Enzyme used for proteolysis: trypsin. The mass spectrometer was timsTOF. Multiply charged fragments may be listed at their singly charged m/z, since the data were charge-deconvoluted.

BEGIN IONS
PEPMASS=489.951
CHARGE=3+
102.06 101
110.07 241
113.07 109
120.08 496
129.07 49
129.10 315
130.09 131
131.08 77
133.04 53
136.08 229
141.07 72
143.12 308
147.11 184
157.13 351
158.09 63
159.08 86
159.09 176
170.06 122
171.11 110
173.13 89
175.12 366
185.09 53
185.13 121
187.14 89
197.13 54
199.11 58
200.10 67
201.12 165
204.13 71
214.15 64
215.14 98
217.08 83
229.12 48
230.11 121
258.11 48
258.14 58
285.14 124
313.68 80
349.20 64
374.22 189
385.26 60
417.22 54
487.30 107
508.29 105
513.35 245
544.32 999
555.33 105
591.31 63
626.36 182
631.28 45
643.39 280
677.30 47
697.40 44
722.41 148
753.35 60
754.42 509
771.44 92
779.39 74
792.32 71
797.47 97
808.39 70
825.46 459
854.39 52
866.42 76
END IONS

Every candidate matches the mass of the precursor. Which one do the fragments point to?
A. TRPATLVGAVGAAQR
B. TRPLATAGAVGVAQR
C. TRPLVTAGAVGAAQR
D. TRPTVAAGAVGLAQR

Answer: D (TRPTVAAGAVGLAQR). The counts of b and y ions that match are 2 for A, 2 for B, 2 for C and 13 for D.

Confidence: 99%
Explained peaks:
158.09 → y1-NH3
175.12 → y1
200.10 → internal AAG
313.68 → b6^2
349.20 → b7^2
374.22 → y3
487.30 → y4
544.32 → y5
555.33 → b5
626.36 → b6
643.39 → y6
697.40 → b7
754.42 → b8
771.44 → y8
825.46 → b9